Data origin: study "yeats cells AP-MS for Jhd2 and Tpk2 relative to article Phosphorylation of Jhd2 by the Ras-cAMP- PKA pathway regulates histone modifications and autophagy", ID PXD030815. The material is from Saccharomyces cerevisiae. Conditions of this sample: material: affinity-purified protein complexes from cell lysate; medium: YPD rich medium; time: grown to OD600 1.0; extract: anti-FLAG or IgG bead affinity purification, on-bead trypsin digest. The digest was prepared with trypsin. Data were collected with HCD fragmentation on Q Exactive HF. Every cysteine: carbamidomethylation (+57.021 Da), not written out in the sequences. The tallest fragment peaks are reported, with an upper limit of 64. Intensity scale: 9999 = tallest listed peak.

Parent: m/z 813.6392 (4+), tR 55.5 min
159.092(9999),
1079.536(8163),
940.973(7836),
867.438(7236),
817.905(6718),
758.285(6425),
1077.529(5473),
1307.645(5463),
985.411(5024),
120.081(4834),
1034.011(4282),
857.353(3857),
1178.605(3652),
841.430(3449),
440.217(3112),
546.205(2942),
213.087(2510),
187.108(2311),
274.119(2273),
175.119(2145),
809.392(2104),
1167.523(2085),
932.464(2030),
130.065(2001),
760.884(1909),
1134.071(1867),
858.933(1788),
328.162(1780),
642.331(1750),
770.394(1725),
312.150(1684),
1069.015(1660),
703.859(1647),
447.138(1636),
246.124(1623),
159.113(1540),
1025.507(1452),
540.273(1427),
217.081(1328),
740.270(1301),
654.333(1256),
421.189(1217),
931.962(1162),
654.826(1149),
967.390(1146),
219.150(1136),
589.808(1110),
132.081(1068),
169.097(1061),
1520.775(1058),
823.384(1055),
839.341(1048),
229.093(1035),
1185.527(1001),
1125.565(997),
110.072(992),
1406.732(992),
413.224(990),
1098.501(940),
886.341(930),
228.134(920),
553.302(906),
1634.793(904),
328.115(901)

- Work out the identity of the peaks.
  y1 = 175.12 | y3 = 413.22 | y5 = 642.33 | y6 = 770.39 | y7 = 841.43 | y9 = 1079.54 | y9^2 = 540.27 | y10 = 1178.61 | y10^2 = 589.81 | y11 = 1307.65 | y11^2 = 654.33 | y12 = 1406.73 | y12^2 = 703.86 | y13 = 1520.78 | y13^2 = 760.88 | y14 = 1634.79 | y14^2 = 817.91 | y15^2 = 867.44 | y16^2 = 940.97 | y17^2 = 1034.01 | y18^2 = 1077.53 | y19^2 = 1134.07 | b2 = 187.11 | b5 = 546.21 | b7 = 758.29 | b8 = 857.35 | b9 = 985.41 | b10 = 1098.50 | b11 = 1185.53 | y15-NH3^2 = 858.93 | y16-H2O^2 = 931.96 | y16-NH3^2 = 932.46 | y17-NH3^2 = 1025.51 | y18-NH3^2 = 1069.02 | y19-NH3^2 = 1125.57 | b2-H2O = 169.10 | b7-H2O = 740.27 | b8-H2O = 839.34 | b9-H2O = 967.39 | b11-H2O = 1167.52 | a2 = 159.11 | precursor-NH3^4 = 809.39 | internal-DP = 213.09 | internal-SE = 217.08 | internal-VQ = 228.13 | internal-NN = 229.09 | internal-SW-CO = 246.12 | internal-SW = 274.12 | internal-DDP = 328.12 | internal-VNN = 328.16 | internal-SWF = 421.19 | internal-PDVQ = 440.22 | internal-SEDD = 447.14 | internal-PDVQI = 553.30 | H immonium = 110.07 | F immonium = 120.08 | W immonium = 159.09

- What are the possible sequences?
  {"VSEDDPDVQISWFVNNVEVHTAQTQTHR": "almost certain"}

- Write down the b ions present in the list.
  b2, b5, b7, b8, b9, b10 and b11.

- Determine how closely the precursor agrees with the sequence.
  We calculate m/z 813.6393, so the error is -0.1 ppm.

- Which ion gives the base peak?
  You are looking at W immonium at m/z 159.092, which corresponds to the immonium ion of tryptophan.

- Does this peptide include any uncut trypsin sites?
  Missed sites: 0.